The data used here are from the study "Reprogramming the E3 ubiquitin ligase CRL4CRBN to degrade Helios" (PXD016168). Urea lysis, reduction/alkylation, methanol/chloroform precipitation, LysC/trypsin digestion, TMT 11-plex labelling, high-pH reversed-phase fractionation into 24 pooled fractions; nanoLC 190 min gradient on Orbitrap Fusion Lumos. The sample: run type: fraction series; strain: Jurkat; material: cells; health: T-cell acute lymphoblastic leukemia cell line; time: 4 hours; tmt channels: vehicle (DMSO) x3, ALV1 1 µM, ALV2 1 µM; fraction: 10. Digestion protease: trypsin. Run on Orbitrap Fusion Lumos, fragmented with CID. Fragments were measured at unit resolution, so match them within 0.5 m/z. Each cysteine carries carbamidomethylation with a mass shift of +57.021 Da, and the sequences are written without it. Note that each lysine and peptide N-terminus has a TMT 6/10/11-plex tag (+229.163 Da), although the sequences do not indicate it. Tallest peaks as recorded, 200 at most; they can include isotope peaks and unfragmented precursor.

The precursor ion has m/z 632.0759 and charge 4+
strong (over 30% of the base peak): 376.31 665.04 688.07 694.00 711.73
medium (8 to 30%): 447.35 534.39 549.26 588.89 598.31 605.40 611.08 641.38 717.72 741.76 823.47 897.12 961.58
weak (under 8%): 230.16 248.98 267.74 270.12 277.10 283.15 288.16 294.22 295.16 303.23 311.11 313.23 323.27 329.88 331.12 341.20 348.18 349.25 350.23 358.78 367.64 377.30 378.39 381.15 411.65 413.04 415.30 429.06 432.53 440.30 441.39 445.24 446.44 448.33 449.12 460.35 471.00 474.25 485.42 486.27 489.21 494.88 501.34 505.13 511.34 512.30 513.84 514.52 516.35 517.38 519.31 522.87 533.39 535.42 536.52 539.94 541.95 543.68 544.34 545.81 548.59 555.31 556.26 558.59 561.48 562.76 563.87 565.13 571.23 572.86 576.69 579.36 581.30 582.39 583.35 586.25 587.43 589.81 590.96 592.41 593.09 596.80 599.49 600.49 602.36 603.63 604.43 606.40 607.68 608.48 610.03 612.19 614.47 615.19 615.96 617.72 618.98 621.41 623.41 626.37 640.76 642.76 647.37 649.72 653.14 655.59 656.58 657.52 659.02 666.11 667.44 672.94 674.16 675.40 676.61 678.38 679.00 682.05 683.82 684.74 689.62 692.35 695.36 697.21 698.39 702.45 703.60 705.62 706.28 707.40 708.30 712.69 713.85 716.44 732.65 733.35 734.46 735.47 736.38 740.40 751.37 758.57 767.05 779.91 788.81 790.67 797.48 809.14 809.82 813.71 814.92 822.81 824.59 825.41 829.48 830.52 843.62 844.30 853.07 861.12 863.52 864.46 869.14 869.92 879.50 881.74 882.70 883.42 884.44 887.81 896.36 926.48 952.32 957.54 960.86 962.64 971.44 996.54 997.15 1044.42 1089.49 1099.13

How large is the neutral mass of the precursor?
(m/z − 1.00728) × 4 = 2524.274 Da.

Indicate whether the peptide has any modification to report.
No, none.

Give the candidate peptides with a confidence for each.
SEASAFGASHHVAYFEASAK (confidence 0.99)

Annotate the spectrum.
| m/z | ion |
|---|---|
| 376.31 | y1 |
| 377.30 | y1 isotope |
| 447.35 | y2 |
| 448.33 | y2 isotope |
| 534.39 | y3 |
| 535.42 | y3 isotope |
| 549.26 | b14(3+) |
| 587.43 | y4-H2O |
| 598.31 | b15(3+) |
| 605.40 | y4 |
| 606.40 | y4 isotope |
| 641.38 | b16(3+) or y16(3+) |
| 656.58 | b11(2+) |
| 665.04 | b17(3+) |
| 688.07 | y18-H2O(3+) or b18-H2O(3+) |
| 694.00 | b18(3+) or y18(3+) |
| 716.44 | y5-H2O |
| 717.72 | b19(3+) |
| 734.46 | y5 |
| 735.47 | y5 isotope |
| 741.76 | b13(2+) |
| 822.81 | b14(2+) |
| 896.36 | b15(2+) |

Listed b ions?
b11, b13, b14, b15, b17 and b19.